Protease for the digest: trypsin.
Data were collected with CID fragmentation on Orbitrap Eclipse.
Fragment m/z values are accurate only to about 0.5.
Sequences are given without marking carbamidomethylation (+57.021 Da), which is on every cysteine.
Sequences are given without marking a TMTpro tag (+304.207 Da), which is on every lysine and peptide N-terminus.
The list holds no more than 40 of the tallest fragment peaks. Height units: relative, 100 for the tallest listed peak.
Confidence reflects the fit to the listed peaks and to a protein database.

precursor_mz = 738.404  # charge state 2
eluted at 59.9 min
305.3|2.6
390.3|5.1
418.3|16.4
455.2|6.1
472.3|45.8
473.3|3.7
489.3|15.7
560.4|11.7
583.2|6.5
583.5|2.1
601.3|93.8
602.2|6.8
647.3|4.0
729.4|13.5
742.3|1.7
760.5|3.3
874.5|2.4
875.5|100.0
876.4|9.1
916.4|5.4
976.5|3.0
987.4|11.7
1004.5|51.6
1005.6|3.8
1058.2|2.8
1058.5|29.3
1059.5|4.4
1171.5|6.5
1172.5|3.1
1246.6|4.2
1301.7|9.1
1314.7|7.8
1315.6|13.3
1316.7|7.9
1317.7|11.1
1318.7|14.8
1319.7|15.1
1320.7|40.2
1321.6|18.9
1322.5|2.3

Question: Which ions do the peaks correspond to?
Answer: 472.3 (y4), 601.3 (y5 +E), 916.4 (y8 +SLD), 987.4 (y9 +A), 1058.5 (y10 +A), 418.3 (b1 +L), 489.3 (b2 +A), 560.4 (b3 +A), 647.3 (b4 +S), 760.5 (b5 +L), 875.5 (b6 +D), 1004.5 (b7 +E), 1301.7 (b10 +PAE), 455.2 (y4-NH3), 583.2 (y5-H2O), 390.3 (a1), 976.5 (a7), 729.4 (precursor-H2O 2+), 473.3 (y4 13C), 602.2 (y5 13C), 876.4 (b6 13C), 1005.6 (b7 13C), 1059.5 (y10 13C)

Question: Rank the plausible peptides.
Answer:
* LAASLDEPAER [very strong, 99%]